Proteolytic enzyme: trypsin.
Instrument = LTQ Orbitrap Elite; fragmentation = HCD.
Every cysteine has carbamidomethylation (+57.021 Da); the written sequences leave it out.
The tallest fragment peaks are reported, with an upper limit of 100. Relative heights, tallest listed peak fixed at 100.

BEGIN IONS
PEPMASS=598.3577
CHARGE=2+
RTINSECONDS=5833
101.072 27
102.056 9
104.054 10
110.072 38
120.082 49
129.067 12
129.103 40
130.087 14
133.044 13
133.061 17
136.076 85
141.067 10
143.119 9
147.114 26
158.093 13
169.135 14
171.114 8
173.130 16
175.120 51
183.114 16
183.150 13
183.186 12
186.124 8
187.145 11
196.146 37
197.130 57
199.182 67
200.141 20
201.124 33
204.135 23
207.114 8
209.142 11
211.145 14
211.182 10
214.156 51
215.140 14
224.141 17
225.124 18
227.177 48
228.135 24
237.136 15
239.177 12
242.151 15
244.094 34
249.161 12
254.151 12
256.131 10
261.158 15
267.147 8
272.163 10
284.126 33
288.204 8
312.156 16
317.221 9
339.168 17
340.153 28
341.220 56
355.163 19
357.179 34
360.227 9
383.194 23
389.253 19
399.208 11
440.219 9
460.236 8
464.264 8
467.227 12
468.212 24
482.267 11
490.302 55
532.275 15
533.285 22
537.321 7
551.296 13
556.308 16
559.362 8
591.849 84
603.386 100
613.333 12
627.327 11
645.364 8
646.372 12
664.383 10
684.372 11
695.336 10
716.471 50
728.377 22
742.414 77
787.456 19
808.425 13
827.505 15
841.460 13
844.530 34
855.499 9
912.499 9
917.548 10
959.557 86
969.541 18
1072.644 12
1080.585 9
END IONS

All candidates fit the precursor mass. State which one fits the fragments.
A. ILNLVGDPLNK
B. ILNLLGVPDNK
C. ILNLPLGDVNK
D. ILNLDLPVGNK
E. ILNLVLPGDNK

Best fit: C

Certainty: very high, 99%
Annotation: y1-18 129.103; y1-17 130.087; y1 147.114; a2 199.182; b2 227.177; y2 261.158; b3 341.220; y3 360.227; y5 532.275; y6 645.364; y7 742.414; y8 855.499; b9-18 917.548; y9 969.541